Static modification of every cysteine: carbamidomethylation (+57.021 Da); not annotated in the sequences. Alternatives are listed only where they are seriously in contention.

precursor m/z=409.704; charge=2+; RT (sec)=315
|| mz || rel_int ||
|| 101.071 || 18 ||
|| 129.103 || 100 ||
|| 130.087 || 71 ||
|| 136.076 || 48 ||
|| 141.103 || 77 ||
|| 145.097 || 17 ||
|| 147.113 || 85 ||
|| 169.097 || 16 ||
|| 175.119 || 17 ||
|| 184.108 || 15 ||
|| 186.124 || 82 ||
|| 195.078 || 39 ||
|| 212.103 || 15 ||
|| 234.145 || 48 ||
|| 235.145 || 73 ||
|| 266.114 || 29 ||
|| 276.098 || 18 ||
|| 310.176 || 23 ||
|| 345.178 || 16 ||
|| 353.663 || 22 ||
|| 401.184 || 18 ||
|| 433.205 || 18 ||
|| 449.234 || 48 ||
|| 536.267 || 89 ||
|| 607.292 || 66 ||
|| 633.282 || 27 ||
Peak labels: 147.113 (y1 +K), 234.145 (y2 +S), 449.234 (y4 +SQ), 536.267 (y5 +S), 212.103 (b2 +NP), 129.103 (y1-18), 130.087 (y1-17), 345.178 (y3-17), 195.078 (b2-17), 266.114 (b3-17), 184.108 (a2), 141.103 (internal PA-28), 169.097 (internal PA), 101.071 (imm. Q)
Match: NPASSQSK
Estimated confidence: 0.98
Alternatives: none close
Modifications: none
Intensity explained: 61%
Cleavages seen: 5 of 7
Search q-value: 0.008
Order taken from the database: N1-P2, S5-Q6

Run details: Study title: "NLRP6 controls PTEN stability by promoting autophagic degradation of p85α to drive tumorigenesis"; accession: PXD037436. The sample material stems from Homo sapiens. Sample conditions: treatment: Flag-p85α plasmid transfection; extract: anti-Flag immunoprecipitation, SDS-PAGE in-gel digest. Digestion: trypsin. MS/MS on Q Exactive, fragmentation by HCD.